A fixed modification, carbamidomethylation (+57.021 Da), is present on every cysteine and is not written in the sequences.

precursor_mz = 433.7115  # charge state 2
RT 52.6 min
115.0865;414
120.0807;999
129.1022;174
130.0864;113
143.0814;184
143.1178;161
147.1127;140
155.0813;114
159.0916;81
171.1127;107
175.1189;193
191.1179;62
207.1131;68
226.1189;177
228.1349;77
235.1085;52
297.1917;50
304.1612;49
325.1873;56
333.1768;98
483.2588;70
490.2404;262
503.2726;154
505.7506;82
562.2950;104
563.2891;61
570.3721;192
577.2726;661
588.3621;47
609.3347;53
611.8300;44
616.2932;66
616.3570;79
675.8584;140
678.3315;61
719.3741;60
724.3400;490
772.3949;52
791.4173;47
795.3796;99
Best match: AAFSWER
Est. probability: 99%
Close rivals: nothing close
Formula: C40H55N11O11; Calculated monoisotopic mass: 865.4083 Da; Share of listed intensity explained: 57%; Bond coverage: 6 of 6; Observed mass: 865.408 Da; Residues the ladder does not order: none
Fragment matches: {"immonium F": 120.08, "y4": 577.27, "y5": 724.34, "a2": 115.09, "y3": 490.24, "y1": 175.12, "b2": 143.08, "y6": 795.38, "immonium W": 159.09, "int(FS-CO)": 207.11, "int(FS)": 235.11, "y2": 304.16}

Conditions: Peptides were generated by digestion with trypsin. Precursors were fragmented using HCD; instrument: Orbitrap Exploris 480.